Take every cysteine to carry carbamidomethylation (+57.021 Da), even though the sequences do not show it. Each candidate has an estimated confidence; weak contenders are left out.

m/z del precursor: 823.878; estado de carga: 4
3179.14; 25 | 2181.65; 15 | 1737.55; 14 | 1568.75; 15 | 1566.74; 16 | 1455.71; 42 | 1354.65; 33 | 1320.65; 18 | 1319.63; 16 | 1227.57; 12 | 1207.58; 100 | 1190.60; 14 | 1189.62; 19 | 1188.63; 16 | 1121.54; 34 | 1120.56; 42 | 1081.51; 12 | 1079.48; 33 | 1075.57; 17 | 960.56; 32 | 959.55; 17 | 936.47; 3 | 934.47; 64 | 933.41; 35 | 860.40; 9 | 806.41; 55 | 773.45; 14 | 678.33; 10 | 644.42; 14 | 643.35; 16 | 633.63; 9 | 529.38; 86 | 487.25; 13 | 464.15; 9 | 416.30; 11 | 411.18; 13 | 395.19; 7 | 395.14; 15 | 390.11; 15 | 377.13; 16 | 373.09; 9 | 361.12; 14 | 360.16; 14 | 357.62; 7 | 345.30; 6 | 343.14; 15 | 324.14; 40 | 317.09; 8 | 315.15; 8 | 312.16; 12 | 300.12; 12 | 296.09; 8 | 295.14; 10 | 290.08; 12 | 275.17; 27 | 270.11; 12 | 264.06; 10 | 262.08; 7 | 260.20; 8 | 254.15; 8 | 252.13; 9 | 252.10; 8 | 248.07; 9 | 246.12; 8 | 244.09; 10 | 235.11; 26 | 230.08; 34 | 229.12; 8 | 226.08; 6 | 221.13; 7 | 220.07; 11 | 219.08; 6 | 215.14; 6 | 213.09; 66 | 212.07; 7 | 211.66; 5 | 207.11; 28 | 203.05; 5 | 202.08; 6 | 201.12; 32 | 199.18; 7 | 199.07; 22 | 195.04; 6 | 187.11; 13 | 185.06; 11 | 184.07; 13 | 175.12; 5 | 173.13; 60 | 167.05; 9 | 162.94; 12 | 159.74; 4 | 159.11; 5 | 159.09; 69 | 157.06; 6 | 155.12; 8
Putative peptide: LSCSFFSWHWTSPDVTFSWQYRPDGAK 90%
Molecular formula: C154H206N38O42S | Monoisotopic mass: 3291.4873 Da | Matched intensity: 37% | Bonds covered: 10 of 26 | Precursor neutral mass: 3291.483 Da | Order taken from the database: L1-S2, C3-V15, P23-D24, G25-K27
What each peak is:
| m/z | ion |
|---|---|
| 275.17 | y3+ |
| 487.25 | y5+ |
| 643.35 | y6+ |
| 806.41 | y7+ |
| 934.47 | y8+ |
| 1120.56 | y9+ |
| 1207.58 | y10+ |
| 1354.65 | y11+ |
| 1455.71 | y12+ |
| 201.12 | b2+ |
| 343.14 | b3-H2O+ |
| 173.13 | a2+ |
| 244.09 | int(DGA) |
| 270.11 | int(PDG) |
| 300.12 | int(SPD) |
| 312.16 | int(PDV) |
| 377.13 | int(CSF-H2O) |
| 395.14 | int(CSF) |
| 411.18 | int(SWH) |
| 159.09 | Imm-W |

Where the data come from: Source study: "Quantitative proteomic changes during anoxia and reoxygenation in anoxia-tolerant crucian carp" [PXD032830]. Recorded for this sample: organism: Carassius carassius. Digest: trypsin. The instrument used was Q Exactive.